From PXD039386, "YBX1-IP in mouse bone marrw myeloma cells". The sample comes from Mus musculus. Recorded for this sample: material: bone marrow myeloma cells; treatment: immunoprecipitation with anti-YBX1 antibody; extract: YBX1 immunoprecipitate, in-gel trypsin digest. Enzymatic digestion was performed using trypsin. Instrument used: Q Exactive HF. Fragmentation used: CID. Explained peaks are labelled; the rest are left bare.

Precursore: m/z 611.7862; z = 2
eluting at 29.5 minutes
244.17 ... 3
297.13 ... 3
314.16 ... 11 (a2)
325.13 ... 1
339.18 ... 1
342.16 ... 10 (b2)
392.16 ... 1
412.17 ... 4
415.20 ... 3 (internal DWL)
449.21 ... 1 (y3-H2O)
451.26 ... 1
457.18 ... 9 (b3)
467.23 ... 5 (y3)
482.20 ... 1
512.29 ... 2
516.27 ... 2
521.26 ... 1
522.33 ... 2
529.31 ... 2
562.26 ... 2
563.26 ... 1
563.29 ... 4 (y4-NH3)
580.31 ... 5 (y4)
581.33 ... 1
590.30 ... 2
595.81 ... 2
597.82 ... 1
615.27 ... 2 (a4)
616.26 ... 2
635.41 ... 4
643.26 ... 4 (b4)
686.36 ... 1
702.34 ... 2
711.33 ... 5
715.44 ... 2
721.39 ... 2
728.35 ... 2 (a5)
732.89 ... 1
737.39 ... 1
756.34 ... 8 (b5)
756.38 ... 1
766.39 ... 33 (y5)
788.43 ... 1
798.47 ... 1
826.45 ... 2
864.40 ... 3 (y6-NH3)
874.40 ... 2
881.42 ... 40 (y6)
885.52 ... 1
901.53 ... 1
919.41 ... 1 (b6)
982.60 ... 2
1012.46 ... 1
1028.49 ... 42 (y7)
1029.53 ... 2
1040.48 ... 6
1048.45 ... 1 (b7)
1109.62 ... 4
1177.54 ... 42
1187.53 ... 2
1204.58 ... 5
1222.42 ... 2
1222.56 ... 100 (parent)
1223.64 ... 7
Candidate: H[+57.0215]FDWLYER
Confidence: likely
Alternatives: [+57.0215]-HFDWLYER (long shot)
Protein: Sorting nexin-9 (Snx9, Q91VH2)
Organism: Mus musculus
Measured neutral mass: 1221.558 Da